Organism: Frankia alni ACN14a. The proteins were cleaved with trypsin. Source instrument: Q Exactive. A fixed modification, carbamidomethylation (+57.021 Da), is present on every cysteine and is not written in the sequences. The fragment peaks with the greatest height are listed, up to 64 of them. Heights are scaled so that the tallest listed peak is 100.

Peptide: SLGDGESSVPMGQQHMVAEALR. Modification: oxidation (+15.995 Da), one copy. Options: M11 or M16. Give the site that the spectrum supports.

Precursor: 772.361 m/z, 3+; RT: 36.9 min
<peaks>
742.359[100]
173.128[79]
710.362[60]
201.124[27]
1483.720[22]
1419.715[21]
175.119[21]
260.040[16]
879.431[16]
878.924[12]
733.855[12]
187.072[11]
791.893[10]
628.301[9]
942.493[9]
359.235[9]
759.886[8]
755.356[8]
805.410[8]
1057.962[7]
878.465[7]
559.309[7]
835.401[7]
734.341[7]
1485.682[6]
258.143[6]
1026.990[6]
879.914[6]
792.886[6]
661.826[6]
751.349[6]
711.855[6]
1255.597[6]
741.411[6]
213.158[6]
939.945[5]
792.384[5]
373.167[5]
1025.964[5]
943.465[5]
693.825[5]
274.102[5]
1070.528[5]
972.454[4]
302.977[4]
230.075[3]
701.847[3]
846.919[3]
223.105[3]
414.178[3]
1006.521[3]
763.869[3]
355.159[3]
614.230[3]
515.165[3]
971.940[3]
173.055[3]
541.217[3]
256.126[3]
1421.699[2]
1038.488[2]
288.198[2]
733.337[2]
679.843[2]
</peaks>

Assigned site M16: SLGDGESSVPMGQQHM[Oxidation]VAEALR. The signal assigned to y11^2+ at 628.301, y7 at 805.410 and y8 at 942.493 is compatible with M16 and not with M11.

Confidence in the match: 99%
Identified fragments:
173.055	internal-GD
173.128	a2
175.119	y1
201.124	b2
230.075	internal-GDG
258.143	b3
274.102	internal-GES
288.198	y2
355.159	b4-H2O
359.235	y3
373.167	b4
414.178	internal-PMGQ
541.217	b6-H2O
559.309	y5
628.301	y11^2+
661.826	y12-CH4SO^2+
693.825	y12^2+
733.337	y13-H2O^2+
733.855	y13-NH3^2+
742.359	y13^2+
759.886	y14-CH4SO^2+
791.893	y14^2+
805.410	y7
835.401	y15^2+
846.919	y16-CH4SO^2+
878.924	y16^2+
879.431	y16^2+ isotope
939.945	y18-CH4SO^2+
942.493	y8
943.465	y17^2+
971.940	y18^2+
1057.962	y20^2+
1070.528	y9
1255.597	y11
1483.720	y13